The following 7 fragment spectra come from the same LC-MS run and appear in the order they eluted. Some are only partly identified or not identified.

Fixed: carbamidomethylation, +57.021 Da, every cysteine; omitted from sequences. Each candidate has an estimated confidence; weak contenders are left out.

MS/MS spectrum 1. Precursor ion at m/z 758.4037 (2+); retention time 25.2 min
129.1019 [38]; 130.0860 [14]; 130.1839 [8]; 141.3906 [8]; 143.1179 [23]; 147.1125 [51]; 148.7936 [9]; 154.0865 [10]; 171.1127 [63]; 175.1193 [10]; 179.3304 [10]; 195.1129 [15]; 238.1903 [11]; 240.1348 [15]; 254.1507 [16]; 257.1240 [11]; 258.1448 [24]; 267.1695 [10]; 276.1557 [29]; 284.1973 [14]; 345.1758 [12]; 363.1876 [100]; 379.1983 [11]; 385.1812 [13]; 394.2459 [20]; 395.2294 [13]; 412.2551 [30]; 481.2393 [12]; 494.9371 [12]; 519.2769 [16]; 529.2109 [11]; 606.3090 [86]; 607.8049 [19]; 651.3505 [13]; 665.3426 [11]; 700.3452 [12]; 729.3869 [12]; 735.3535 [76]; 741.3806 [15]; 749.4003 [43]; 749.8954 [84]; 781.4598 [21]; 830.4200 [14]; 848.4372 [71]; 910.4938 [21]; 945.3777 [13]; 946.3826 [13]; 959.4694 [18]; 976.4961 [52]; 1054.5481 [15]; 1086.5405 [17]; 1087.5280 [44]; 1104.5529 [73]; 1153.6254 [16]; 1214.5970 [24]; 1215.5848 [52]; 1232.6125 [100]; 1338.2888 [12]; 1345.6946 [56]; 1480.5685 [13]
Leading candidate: [+42.0106]-KLQQQIESGVSEK [0.90]
Mods: acetylation on the N-terminus
Formula: C64H110N18O24
Calculated monoisotopic mass: 1514.7940 Da
Precursor mass error: -0.8 ppm
Cleavages seen: 12 of 12
Source protein: Uncharacterized conserved protein UCP016719 (Fjoh_4816, A5FAF7)
Assigned peaks:
129.10 → y1-H2O
130.09 → y1-NH3
143.12 → a1
147.11 → y1
171.11 → b1
257.12 → int. QQ
258.14 → y2-H2O
267.17 → b2-NH3
276.16 → y2
284.20 → b2
345.18 → y3-H2O
363.19 → y3
385.18 → int. QQQ
394.25 → b3-H2O
395.23 → b3-NH3
412.26 → b3
519.28 → y5
606.31 → y6
607.80 → y11-H2O²⁺
651.35 → b5-NH3
735.35 → y7
749.40 → precursor-H2O²⁺
749.90 → precursor-NH3²⁺
781.46 → b6
830.42 → y8-H2O
848.44 → y8
910.49 → b7
959.47 → y9-NH3
976.50 → y9
1054.55 → b9
1086.54 → y10-H2O
1087.53 → y10-NH3
1104.55 → y10
1153.63 → b10
1214.60 → y11-H2O
1215.58 → y11-NH3
1232.61 → y11
1345.69 → y12

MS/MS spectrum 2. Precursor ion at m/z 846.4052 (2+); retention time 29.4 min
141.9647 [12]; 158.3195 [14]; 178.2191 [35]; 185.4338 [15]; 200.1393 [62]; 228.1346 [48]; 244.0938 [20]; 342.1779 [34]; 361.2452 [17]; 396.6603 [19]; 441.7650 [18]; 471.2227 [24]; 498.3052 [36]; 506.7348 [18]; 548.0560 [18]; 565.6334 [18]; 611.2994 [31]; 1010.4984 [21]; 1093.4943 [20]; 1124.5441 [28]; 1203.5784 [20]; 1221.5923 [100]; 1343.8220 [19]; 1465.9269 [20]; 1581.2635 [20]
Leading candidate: NLNEPNSYFN[+0.9840]HTLK [0.95]
Mods: deamidation on N10
Formula: C75H110N20O25
Calculated monoisotopic mass: 1690.7951 Da
Precursor mass error: +0.4 ppm
Cleavages seen: 7 of 13
Source protein: cellulase (Fjoh_1022, A5FL64)
Assigned peaks:
200.14 → a2
228.13 → b2
244.09 → int. NE
342.18 → b3
361.25 → y3
471.22 → b4
498.31 → y4
611.30 → y10²⁺
1010.50 → y8
1124.54 → y9
1203.58 → y10-H2O
1221.59 → y10

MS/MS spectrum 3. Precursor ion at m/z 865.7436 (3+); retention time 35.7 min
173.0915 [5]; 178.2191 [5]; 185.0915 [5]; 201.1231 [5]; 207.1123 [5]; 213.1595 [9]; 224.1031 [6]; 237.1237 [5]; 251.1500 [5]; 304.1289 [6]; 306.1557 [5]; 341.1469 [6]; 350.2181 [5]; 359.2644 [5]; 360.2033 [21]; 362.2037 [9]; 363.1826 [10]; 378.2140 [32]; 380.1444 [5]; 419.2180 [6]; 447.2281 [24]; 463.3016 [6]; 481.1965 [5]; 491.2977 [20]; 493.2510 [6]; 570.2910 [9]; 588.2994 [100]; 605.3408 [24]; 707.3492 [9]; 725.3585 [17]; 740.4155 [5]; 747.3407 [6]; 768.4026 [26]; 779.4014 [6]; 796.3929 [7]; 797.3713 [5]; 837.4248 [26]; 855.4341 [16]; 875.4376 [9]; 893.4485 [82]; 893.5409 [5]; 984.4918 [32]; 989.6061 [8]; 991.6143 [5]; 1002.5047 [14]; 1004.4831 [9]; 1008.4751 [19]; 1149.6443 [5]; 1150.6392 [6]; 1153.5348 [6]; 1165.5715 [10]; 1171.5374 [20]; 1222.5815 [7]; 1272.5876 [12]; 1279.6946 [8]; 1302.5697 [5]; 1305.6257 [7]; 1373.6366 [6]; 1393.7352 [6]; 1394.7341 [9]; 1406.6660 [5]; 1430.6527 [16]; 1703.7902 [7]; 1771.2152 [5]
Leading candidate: [+26.0157]-LTHLNYSFYGTTYDPAHPENTK [0.90]
Mods: an acetaldehyde adduct on the N-terminus
Calculated monoisotopic mass: 2594.2078 Da
Precursor mass error: +0.5 ppm
Cleavages seen: 16 of 21
Source protein: Chitinase ChiA (chiA, A5FB63)
Assigned peaks:
173.09 → y3-NH3²⁺
213.16 → a2
237.12 → y4-H2O²⁺
251.15 → int. HL
306.16 → int. PAH
341.15 → int. PEN
350.22 → a3
360.20 → b3-H2O
362.20 → y3
363.18 → y6²⁺
378.21 → b3
380.14 → int. TYD
419.22 → b7-H2O²⁺
447.23 → y8²⁺
463.30 → a4
481.20 → int. TTYD
491.30 → b4
570.29 → y5-H2O
588.30 → y5
605.34 → b5
707.35 → y6-H2O
725.36 → y6
768.40 → b6
796.39 → y7
837.42 → b7-H2O
855.43 → b7
875.44 → y8-H2O
893.45 → y8
984.49 → b8-H2O
1002.50 → b8
1008.48 → y9
1153.53 → y10-H2O
1165.57 → b9
1171.54 → y10
1222.58 → b10
1272.59 → y11
1305.63 → b11-H2O
1373.64 → y12
1406.67 → b12-H2O
1430.65 → y13

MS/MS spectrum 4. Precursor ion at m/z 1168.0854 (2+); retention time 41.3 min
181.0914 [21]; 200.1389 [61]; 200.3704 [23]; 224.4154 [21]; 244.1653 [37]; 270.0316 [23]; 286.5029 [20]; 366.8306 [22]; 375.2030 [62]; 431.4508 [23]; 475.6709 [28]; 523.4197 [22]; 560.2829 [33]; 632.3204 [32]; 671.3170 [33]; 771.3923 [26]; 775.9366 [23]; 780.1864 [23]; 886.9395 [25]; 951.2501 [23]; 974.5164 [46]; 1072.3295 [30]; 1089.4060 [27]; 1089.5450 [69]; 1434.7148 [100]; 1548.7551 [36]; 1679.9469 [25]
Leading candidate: NLFNAQVNPTFN[+0.9840]LQTASETPK [0.90]
Mods: deamidation on N12
Formula: C103H159N27O35
Calculated monoisotopic mass: 2334.1492 Da
Precursor mass error: +3.0 ppm
Cleavages seen: 8 of 20
Source protein: YD repeat protein (Fjoh_0606, A5FMC0)
Assigned peaks:
200.14 → a2
244.17 → y2
375.20 → b3
560.28 → b5
632.32 → y6
671.32 → b6-NH3
974.52 → y9
1089.55 → y10
1434.71 → y13
1548.76 → y14

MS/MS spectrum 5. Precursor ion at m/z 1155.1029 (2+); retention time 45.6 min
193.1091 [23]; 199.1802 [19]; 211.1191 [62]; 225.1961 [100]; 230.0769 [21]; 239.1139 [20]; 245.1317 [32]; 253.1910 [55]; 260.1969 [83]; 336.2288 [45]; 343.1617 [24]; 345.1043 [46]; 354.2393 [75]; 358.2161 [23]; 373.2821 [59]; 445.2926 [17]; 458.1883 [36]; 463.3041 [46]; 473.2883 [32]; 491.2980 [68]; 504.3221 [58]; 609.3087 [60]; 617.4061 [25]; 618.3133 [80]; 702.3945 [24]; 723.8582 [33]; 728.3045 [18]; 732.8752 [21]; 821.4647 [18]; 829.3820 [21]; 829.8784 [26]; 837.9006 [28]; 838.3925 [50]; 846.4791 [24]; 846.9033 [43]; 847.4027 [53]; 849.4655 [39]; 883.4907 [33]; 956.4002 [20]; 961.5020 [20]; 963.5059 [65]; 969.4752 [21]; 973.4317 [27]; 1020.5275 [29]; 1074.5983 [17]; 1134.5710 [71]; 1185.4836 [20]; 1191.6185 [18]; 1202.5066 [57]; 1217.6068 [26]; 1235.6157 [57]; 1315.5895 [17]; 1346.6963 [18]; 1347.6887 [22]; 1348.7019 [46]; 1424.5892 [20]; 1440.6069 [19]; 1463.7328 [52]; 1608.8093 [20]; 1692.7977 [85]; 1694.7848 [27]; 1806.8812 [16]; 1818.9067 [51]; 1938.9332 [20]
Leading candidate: [+26.0157]-IITHPNFNGNTLDNDIMLIK [0.85]
Mods: an acetaldehyde adduct on the N-terminus
Calculated monoisotopic mass: 2308.1886 Da
Precursor mass error: +1.2 ppm
Cleavages seen: 15 of 19
Source protein: Trypsin (P00761)
Assigned peaks:
211.12 → int. TH-CO
225.20 → a2
230.08 → int. DN
239.11 → int. TH
245.13 → int. IM
253.19 → b2
260.20 → y2
336.23 → b3-H2O
343.16 → int. LDN
345.10 → int. DND
354.24 → b3
358.22 → int. IML
373.28 → y3
458.19 → int. LDND
463.30 → a4
473.29 → b4-H2O
491.30 → b4
504.32 → y4
609.31 → b11-H2O²⁺
617.41 → y5
618.31 → b11²⁺
702.39 → b6
723.86 → b13-NH3²⁺
821.46 → a7
837.90 → b15-H2O²⁺
838.39 → b15-NH3²⁺
846.48 → y7
846.90 → b15²⁺
847.40 → b15²⁺ 13C
849.47 → b7
961.50 → y8
963.51 → b8
969.48 → y17-H2O²⁺
1020.53 → b9
1134.57 → b10
1217.61 → b11-H2O
1235.62 → b11
1346.70 → y12
1347.69 → y12 13C
1348.70 → b12
1463.73 → b13
1692.80 → b15
1818.91 → y16
1938.93 → y17-NH3

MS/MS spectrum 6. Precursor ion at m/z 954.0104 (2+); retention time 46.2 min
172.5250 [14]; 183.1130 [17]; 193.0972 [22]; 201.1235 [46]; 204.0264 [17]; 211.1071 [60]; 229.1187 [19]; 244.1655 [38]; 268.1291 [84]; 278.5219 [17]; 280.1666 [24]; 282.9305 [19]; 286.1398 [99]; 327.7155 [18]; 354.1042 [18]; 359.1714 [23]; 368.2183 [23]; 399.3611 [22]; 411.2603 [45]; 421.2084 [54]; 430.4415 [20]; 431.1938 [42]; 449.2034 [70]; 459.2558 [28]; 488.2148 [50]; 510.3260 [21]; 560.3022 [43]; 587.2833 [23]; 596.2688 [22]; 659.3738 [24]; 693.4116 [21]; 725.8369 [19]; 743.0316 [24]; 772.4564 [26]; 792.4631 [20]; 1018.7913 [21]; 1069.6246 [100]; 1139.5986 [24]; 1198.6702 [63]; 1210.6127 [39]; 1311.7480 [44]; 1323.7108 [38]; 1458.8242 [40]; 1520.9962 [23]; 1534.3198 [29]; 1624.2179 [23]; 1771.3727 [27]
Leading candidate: [+42.0106]-SVGYFIEPTVIVTTNPK [0.85]
Mods: acetylation on the N-terminus
Formula: C89H139N19O27
Calculated monoisotopic mass: 1906.0088 Da
Precursor mass error: -1.3 ppm
Cleavages seen: 11 of 16
Source protein: L-glutamate gamma-semialdehyde dehydrogenase (Fjoh_1753, A5FJ30)
Assigned peaks:
201.12 → a2
211.11 → b2-H2O
229.12 → b2
244.17 → y2
268.13 → b3-H2O
286.14 → b3
411.26 → int. PTVI
421.21 → a4
431.19 → b4-H2O
449.20 → b4
459.26 → y4
510.33 → int. PTVIV
560.30 → y5
596.27 → b5
659.37 → y6
772.46 → y7
1069.62 → y10
1198.67 → y11
1311.75 → y12
1458.82 → y13

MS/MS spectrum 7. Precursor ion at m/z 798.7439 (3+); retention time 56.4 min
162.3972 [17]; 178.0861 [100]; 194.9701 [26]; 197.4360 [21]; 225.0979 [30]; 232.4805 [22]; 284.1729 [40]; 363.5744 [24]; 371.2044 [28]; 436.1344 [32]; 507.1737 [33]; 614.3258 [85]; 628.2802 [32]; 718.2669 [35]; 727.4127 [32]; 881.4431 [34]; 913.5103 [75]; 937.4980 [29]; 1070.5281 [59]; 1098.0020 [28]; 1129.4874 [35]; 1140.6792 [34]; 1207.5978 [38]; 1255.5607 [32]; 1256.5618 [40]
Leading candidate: [+42.0106]-YDDAQTIYKDLLSVLTAASHK [0.35]
Assigned peaks:
178.09 → a1
225.10 → int. SH
284.17 → y2
371.20 → y3
436.13 → b3
507.17 → b4
614.33 → y6
628.28 → b10²⁺
718.27 → b6-H2O
727.41 → y7
913.51 → y9
1255.56 → b10
1256.56 → b10 13C

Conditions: The biological material was derived from Flavobacterium johnsoniae UW101. The peptides result from digestion with trypsin. Spectra from Orbitrap Fusion Lumos.